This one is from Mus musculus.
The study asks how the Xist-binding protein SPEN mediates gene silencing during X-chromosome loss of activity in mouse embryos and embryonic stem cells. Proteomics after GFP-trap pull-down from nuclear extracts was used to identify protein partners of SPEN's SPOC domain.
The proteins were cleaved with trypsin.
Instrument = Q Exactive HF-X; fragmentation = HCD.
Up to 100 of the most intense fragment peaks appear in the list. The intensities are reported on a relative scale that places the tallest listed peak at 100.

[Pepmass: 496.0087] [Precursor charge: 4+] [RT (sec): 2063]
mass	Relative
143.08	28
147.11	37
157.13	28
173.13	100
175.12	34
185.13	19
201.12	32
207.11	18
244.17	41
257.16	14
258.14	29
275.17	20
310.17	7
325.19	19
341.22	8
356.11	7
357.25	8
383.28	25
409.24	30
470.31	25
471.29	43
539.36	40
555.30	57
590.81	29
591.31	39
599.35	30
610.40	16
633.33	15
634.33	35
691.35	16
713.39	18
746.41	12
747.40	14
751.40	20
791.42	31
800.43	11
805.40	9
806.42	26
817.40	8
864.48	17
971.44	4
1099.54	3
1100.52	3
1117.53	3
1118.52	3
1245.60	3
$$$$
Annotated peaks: 147.11 = y1 +K | 275.17 = y2 +Q | 633.33 = y5 +SRD | 746.41 = y6 +I | 1245.60 = y10 | 817.40 = y13^2 +PYK | 201.12 = b2 +TV | 257.16 = y2-18 | 258.14 = y2-17 | 1099.54 = y9-18 | 1100.52 = y9-17 | 173.13 = a2
Plausible peptides:
* TVFPYKQENQISRDQK [highly likely, 90%]
Elemental formula: C87H137N25O28
Monoisotopic mass: 1980.0065 Da
Mass error: -0.4 ppm
Share of listed intensity explained: 27%
Source protein: Cytoskeleton-associated protein 2 (Ckap2, Q3V1H1)
Location: 52-67
Neutral mass: 1980.006 Da